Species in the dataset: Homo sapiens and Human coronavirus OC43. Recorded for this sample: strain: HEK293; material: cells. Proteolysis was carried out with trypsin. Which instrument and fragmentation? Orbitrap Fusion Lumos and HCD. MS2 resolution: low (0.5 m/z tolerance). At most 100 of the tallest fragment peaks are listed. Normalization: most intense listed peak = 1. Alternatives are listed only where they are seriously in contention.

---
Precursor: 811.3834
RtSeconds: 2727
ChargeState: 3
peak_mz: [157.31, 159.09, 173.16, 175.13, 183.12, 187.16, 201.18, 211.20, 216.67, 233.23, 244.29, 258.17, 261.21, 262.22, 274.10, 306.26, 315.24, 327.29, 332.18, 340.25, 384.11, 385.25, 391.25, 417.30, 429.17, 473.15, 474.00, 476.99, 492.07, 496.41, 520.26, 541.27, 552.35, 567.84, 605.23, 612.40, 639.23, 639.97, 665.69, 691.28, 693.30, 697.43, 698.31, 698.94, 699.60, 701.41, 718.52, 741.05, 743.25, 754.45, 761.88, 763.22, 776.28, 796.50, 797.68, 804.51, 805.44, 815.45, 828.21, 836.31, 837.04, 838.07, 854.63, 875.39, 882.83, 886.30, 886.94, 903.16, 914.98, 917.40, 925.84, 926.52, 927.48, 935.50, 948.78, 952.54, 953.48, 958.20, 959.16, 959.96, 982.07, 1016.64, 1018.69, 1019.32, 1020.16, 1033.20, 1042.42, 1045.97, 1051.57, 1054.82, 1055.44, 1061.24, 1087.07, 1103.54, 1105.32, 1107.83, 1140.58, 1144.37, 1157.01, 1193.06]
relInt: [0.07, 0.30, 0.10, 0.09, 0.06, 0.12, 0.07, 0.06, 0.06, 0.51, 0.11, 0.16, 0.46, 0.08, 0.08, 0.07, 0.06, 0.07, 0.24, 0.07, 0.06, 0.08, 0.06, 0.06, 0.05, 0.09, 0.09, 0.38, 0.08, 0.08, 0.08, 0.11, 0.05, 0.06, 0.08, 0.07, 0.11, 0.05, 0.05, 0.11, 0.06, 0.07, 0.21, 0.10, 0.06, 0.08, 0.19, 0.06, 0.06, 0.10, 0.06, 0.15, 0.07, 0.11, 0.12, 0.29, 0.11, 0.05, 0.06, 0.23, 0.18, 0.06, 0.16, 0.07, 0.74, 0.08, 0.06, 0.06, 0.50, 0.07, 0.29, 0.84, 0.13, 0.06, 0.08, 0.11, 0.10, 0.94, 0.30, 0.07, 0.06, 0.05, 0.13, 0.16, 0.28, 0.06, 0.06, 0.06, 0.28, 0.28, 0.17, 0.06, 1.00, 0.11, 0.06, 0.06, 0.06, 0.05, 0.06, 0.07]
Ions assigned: y1 +R (175.13); y4 +PNS (473.15); y8 (952.54); y8^2+ (476.99); y9^2+ +E (541.27); y11^2+ +WQ (698.31); y12^2+ +E (763.22); y13^2+ +M[Oxidation] (836.31); y16^2+ +SGV (958.20); y16^3+ (639.23); b2 +FL (261.21); b3 +A (332.18); b10^2+ (612.40); y8-NH3 (935.50); b17-H2O^2+ (1020.16); a2 (233.23); b5 or y10^2+ (605.23); imm(W) (159.09)
Best match: FLAWSGVM[Oxidation]EWQEPRPEPNSR (99%)
PTMs: oxidation on M8 | Intensity explained: 30% | Taxon: Homo sapiens | Measured neutral mass: 2431.128 Da | Residues the ladder does not order: F1-L2, S5-V7, P13-E16, P17-S19